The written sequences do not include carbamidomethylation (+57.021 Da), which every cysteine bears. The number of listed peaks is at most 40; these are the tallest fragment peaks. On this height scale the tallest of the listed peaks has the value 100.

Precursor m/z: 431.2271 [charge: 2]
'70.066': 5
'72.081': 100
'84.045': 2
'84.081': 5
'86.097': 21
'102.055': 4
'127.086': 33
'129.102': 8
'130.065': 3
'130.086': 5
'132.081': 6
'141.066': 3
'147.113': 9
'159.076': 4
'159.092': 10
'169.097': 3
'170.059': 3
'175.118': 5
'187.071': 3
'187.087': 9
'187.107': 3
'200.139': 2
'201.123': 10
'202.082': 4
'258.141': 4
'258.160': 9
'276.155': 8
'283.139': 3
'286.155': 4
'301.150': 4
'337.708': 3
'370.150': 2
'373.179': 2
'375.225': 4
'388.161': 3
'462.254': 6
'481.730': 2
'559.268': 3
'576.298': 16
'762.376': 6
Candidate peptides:
1. VWNSVEK, probability 0.99
PTMs: none; Theoretical neutral mass: 860.4392 Da; Precursor error: +0.5 ppm; Share of listed intensity explained: 67%; Bond coverage: 6 of 6; Precursor neutral mass: 860.440 Da
Identified fragments:
'70.066': 5 [none]
'72.081': 100 [imm V]
'84.045': 2 [imm E-H2O]
'84.081': 5 [imm K-NH3]
'86.097': 21 [none]
'102.055': 4 [imm E]
'127.086': 33 [none]
'129.102': 8 [y1-H2O]
'130.065': 3 [none]
'130.086': 5 [y1-NH3]
'132.081': 6 [none]
'141.066': 3 [none]
'147.113': 9 [y1]
'159.076': 4 [none]
'159.092': 10 [imm W]
'169.097': 3 [int. SV-H2O]
'170.059': 3 [none]
'175.118': 5 [none]
'187.071': 3 [none]
'187.087': 9 [none]
'187.107': 3 [int. SV]
'200.139': 2 [none]
'201.123': 10 [none]
'202.082': 4 [int. NS]
'258.141': 4 [y2-H2O]
'258.160': 9 [a2]
'276.155': 8 [y2]
'283.139': 3 [int. NSV-H2O]
'286.155': 4 [b2]
'301.150': 4 [int. NSV]
'337.708': 3 [none]
'370.150': 2 [int. WNS-H2O]
'373.179': 2 [y6-NH3^2]
'375.225': 4 [y3]
'388.161': 3 [int. WNS]
'462.254': 6 [y4]
'481.730': 2 [none]
'559.268': 3 [y5-NH3]
'576.298': 16 [y5]
'762.376': 6 [y6]

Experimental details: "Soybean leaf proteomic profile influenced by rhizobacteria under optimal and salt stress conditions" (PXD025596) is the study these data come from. The biological material was derived from Glycine max. The sample: material: leaf; setting: growth chamber, vermiculite; time: 28 days after planting. Digested with trypsin. Source instrument: Q Exactive HF.